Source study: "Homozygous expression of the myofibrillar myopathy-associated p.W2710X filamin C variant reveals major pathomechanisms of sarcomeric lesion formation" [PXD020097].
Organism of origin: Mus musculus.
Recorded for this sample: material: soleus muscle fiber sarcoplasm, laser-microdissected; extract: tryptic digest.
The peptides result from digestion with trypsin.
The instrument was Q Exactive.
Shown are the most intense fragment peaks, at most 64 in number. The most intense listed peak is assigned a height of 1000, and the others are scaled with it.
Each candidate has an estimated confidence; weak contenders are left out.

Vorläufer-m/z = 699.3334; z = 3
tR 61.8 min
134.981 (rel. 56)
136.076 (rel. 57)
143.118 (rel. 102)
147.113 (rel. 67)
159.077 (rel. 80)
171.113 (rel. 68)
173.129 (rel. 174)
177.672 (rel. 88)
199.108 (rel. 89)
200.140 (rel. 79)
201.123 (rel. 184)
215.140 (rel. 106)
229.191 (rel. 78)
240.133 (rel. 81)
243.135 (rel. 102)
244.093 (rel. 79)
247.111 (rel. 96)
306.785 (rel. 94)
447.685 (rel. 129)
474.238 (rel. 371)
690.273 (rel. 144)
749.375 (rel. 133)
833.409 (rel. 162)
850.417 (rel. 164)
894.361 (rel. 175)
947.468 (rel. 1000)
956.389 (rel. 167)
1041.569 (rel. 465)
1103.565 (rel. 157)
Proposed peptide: VM(ox)AENEFGVGVPTETSDAVK
ID confidence: very likely
Cleavages seen: 8 of 19; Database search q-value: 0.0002; Protein: Titin (Ttn, A2ASS6); Residues: 25978-25997; Organism: Mus musculus; Measured neutral mass: 2094.978 Da; Residues the ladder does not order: V1-M2, A3-E6, F7-G8, G10-V11, E14-V19
Peak annotations:
* 143.118 = int AV-CO
* 147.113 = y1
* 171.113 = int AV
* 199.108 = int PT
* 244.093 = int EN
* 247.111 = b2
* 474.238 = y9++
* 690.273 = b6
* 749.375 = y7
* 850.417 = y8
* 894.361 = b8
* 947.468 = y9
* 1103.565 = y11